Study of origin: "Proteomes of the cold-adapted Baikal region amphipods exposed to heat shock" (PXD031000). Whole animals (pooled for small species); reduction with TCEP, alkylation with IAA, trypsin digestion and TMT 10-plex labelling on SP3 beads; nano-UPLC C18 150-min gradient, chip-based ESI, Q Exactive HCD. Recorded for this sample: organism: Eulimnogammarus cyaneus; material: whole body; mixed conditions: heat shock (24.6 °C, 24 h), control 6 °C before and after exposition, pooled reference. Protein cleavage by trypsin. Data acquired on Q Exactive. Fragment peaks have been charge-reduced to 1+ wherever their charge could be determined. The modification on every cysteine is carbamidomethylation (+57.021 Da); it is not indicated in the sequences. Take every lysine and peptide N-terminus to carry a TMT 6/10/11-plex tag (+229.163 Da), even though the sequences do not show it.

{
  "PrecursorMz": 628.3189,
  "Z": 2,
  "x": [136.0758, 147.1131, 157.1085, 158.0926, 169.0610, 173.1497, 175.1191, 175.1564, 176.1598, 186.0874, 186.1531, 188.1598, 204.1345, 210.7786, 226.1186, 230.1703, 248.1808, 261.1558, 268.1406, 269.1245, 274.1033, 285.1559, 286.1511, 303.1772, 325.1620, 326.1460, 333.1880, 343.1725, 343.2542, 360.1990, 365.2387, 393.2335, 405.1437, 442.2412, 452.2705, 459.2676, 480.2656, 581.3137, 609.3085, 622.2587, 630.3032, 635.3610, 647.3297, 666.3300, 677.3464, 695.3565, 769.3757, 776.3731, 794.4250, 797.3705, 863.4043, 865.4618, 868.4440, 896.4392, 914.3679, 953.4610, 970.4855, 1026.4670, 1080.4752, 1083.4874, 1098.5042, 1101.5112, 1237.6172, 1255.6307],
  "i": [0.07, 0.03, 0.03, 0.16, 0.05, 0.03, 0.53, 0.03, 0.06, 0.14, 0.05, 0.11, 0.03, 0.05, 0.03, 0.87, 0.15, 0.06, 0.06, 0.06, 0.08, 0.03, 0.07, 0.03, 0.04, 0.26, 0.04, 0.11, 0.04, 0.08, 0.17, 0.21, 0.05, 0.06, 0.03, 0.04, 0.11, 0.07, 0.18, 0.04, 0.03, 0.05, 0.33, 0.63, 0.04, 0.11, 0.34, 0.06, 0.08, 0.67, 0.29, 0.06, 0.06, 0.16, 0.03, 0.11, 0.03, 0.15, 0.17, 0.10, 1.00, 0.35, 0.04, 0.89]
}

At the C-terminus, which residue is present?
Arginine [R].

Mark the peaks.
136.08 (imm(Y)); 157.11 (y1-H2O); 158.09 (y1-NH3); 175.12 (y1); 186.09 (int(GQ)); 230.17 (tag ion); 274.10 (int(SEG)); 285.16 (int(VGQ)); 286.15 (y2-NH3); 303.18 (y2); 343.17 (y3-NH3); 360.20 (y3); 365.24 (a1); 393.23 (b1); 405.14 (int(SEGM)); 442.24 (y4-NH3); 452.27 (a2); 459.27 (y4); 480.27 (b2); 581.31 (a3); 609.31 (b3); 630.30 (y6-NH3); 647.33 (y6); 666.33 (b4); 769.38 (a5); 776.37 (y7); 797.37 (b5); 863.40 (y8); 868.44 (a6); 896.44 (b6); 953.46 (b7); 1255.63 (prec)

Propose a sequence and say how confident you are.
YSEGMVGQR, probability 0.99

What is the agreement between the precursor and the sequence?
A theoretical m/z of 628.3188 puts the error at +0.2 ppm.